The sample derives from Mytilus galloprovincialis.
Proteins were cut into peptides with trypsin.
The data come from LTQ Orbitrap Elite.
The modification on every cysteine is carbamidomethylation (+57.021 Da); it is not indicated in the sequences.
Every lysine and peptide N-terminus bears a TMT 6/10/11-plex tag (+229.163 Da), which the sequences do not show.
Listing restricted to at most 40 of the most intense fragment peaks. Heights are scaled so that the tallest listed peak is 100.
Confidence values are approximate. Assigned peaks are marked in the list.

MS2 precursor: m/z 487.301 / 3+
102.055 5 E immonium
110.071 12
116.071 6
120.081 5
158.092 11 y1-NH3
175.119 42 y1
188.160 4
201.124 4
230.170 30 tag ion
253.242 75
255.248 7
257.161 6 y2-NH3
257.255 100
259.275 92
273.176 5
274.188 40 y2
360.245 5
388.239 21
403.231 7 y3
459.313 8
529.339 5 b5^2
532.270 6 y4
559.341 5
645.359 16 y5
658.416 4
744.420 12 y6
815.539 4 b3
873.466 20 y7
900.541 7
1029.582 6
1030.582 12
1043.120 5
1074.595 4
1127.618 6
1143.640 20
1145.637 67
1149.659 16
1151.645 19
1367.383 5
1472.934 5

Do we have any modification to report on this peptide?
None to report.

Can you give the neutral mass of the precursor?
With 1.00728 as the proton mass, (m/z − 1.00728) × 3 = 1458.881 Da.

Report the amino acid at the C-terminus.
Residue: arginine (R).

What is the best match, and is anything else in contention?
KEVIEEVR
Probability correct: 0.99
Next best: none close